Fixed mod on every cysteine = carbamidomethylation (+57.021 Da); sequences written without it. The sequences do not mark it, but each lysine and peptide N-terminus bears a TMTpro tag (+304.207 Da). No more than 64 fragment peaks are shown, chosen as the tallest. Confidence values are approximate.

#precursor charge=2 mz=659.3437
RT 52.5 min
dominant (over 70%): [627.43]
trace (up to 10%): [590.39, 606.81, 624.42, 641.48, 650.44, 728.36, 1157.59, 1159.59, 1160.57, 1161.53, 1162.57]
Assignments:
ion	m/z
y6	590.39
prec-H2O(2+)	650.44
b3	728.36
Candidates: {"M[+15.9949]FESGIASR": "60%", "none of these": "40%"}
Observed mass: 1316.673 Da

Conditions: The sample was prepared from Streptomyces formicae. Sample details: material: whole-cell biomass; medium: SFM agar; time: 5 days growth. The enzyme used for digestion was trypsin. The instrument was Orbitrap Eclipse, and the fragmentation method was CID. Fragment m/z values are accurate only to about 0.5.